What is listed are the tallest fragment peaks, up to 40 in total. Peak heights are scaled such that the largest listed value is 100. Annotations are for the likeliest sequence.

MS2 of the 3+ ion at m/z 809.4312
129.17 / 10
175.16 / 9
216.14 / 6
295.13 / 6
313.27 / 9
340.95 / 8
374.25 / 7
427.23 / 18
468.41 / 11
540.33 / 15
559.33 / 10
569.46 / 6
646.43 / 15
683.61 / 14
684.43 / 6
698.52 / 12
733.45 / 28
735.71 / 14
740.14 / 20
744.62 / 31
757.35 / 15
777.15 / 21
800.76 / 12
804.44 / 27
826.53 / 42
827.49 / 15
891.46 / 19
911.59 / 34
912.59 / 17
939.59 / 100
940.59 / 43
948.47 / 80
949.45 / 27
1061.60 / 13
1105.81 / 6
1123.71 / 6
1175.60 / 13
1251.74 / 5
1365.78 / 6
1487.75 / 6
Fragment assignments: b8 = 939.59, y10 = 948.47, b8 iso1 = 940.59, b7 = 826.53, a8 = 911.59, y15 2+ = 744.62, y7 = 733.45, y10 iso1 = 949.45, y8 = 804.44, b13 2+ = 740.14, y9 = 891.46, b7 iso1 = 827.49, y6 = 646.43, b12 2+ = 683.61, y11 = 1061.60, y12 = 1175.60, y16 2+ = 800.76, b6 = 698.52, b4 = 468.41, y5 = 559.33, a1 = 129.17, y1 = 175.16, b6-H2O 2+ = 340.95, y3 = 374.25, y15 = 1487.75, b10 = 1123.71, b5 = 569.46, b10-H2O = 1105.81, b12 = 1365.78, b11 = 1251.74
Peptide call: RVLVTEQIPSQNLGSASSGQAQR (0.99)
Modified residues: none
Formula: C100H172N34O36
Bond coverage: 16 of 22
Protein match: Aurora kinase A (Aurka, P97477)
Taxon: Mus musculus
Measured neutral mass: 2425.272 Da

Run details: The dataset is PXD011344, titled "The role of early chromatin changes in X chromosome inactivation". The sample derives from Mus musculus. Recorded for this sample: strain: TX1072 female embryonic stem cell line or derived clone; material: embryonic stem cell nuclear extract; extract: anti-FLAG immunoprecipitation, on-bead digest. Enzyme: trypsin. For these measurements the instrument was Orbitrap Fusion and fragmentation was done by HCD. MS2 resolution: low (0.5 m/z tolerance).